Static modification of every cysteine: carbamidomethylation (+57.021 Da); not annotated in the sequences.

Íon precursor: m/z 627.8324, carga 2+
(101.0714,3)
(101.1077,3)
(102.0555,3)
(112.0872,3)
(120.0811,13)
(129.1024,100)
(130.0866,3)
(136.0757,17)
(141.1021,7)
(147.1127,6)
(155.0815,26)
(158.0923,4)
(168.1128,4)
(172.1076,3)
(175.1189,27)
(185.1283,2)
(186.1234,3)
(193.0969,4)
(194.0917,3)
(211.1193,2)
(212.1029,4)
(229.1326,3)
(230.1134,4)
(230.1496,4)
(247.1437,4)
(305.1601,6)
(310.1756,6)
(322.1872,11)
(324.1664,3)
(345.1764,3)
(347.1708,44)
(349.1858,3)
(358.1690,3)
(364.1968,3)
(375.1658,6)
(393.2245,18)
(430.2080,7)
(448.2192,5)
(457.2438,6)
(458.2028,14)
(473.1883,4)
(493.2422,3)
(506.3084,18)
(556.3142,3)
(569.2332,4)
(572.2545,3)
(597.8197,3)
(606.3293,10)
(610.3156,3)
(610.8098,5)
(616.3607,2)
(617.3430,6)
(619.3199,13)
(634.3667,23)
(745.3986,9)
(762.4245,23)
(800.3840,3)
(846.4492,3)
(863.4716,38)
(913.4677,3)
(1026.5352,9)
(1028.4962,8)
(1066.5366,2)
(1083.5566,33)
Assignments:
  175.12 y1 +R
  322.19 y2 +F
  393.22 y3 +A
  506.31 y4 +L
  634.37 y5 +Q
  762.42 y6 +Q
  863.47 y7 +T
  1026.54 y8 +Y
  1083.56 y9 +G
  172.11 b1 +[Carbamyl]-K
  229.13 b2 +G
  493.24 b4 +YT
  158.09 y1-NH3
  305.16 y2-NH3
  617.34 y5-NH3
  745.40 y6-NH3
  846.45 y7-NH3
  1066.54 y9-NH3
  211.12 b2-H2O
  212.10 b2-NH3
  375.17 b3-NH3
  364.20 a3
  619.32 p-NH3²⁺
  185.13 int(LA)
  230.11 int(TQ)
  358.17 int(TQQ)
  101.07 imm(Q)
  101.11 imm(K)
  112.09 imm(R-NH3)
  120.08 imm(F)
  136.08 imm(Y)
Peptide: [Carbamyl]-KGYTQQLAFR - firm, 99%
Chemical formula: C56H87N17O16; Mass error: -1.1 ppm; Explained intensity: 51%; Bonds covered: 9 of 9; Protein match: Complement C3 (C3, P01024); Position in protein: 1051-1060; Observed mass: 1253.650 Da; Order not shown by the fragments: none

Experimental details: Sample from Homo sapiens. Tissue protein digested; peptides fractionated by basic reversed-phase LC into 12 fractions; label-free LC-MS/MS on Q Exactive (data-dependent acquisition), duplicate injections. Sample details: material: lung tissue; clinical group: lung squamous cell carcinoma tumor; method: label-free LC-MS/MS, Q Exactive, basic reversed-phase fractionation; fraction: bRPLC fraction 08. The sample was digested using trypsin. Tandem mass spectra were obtained by HCD.